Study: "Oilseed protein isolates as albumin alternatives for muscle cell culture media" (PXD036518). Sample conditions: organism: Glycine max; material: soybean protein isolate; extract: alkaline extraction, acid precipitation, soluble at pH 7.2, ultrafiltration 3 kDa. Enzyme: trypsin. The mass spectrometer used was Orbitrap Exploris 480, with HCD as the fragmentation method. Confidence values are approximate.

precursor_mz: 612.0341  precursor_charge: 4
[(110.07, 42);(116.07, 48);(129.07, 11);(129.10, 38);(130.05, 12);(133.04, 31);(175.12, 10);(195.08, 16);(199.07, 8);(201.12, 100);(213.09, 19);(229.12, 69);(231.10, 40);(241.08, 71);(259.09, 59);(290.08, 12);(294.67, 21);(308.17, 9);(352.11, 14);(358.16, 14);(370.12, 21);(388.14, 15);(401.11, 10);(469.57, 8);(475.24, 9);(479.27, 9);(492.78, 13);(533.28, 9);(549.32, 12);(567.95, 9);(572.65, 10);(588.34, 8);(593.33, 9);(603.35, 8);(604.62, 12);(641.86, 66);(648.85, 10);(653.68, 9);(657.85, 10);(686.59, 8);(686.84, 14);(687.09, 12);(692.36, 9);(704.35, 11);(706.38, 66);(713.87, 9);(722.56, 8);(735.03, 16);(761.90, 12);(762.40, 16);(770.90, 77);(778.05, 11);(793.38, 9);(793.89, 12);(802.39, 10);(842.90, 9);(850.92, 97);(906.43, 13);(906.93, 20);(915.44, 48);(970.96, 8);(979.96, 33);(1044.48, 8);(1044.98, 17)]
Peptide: VEEEEEC(cam)EEGQIPRPRPQHP (0.99)
Monoisotopic mass: 2444.1027 Da
Precursor error: +1.9 ppm
Intensity explained: 71%
Residues whose order the peaks leave open: V1-E2, G10-Q11, P13-H19
Assignments: {"Imm-H": 110.07, "y1": 116.07, "Imm-C(cam)": 133.04, "a2": 201.12, "b2": 229.12, "EE-CO internal": 231.10, "EE-H2O internal": 241.08, "EE internal": 259.09, "EC(cam) internal": 290.08, "b3": 358.16, "EEE-H2O internal": 370.12, "EEE internal": 388.14, "PRPQ internal": 479.27, "y8^2+": 492.78, "y9^2+": 549.32, "y11^2+": 641.86, "y12^2+": 706.38, "y13-H2O^2+": 761.90, "y13-H2O^2+ M+1": 762.40, "y13^2+": 770.90, "y14^2+": 850.92, "y15-H2O^2+": 906.43, "y15-NH3^2+": 906.93, "y15^2+": 915.44, "y16-H2O^2+": 970.96, "y16^2+": 979.96, "y17^2+": 1044.48, "y17^2+ M+1": 1044.98}